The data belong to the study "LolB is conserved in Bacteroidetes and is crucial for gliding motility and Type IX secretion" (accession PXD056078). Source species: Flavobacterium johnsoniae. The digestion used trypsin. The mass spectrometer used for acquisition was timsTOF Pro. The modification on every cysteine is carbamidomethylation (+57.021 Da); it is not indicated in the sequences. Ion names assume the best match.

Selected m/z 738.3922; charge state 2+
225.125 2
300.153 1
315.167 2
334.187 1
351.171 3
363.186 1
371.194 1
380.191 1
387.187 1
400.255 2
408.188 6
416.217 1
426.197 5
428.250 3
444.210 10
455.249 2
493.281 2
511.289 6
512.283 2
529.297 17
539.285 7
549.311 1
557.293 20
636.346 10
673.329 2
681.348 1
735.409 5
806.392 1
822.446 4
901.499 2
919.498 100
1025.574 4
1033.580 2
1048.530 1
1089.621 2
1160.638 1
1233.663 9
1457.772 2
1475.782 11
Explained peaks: 549.311 y4; 636.346 y5; 735.409 y6; 822.446 y7; 919.498 y8; 1089.621 y10; 1233.663 y12; 300.153 b3; 387.187 b4; 444.210 b5; 557.293 b6; 901.499 y8-H2O; 225.125 b2-H2O; 426.197 b5-H2O; 539.285 b6-H2O; 416.217 a5; 529.297 a6; 1475.782 prec; 315.167 LGSG internal; 371.194 PSVS internal
Call: ELGSGIPSVSFNLR
ID confidence: very strong
PTMs: none; Elemental formula: C65H106N18O21; Calculated monoisotopic mass: 1474.7780 Da; Mass error: -5.5 ppm; Cleavages seen: 9 of 13; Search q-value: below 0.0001; Precursor neutral mass: 1474.770 Da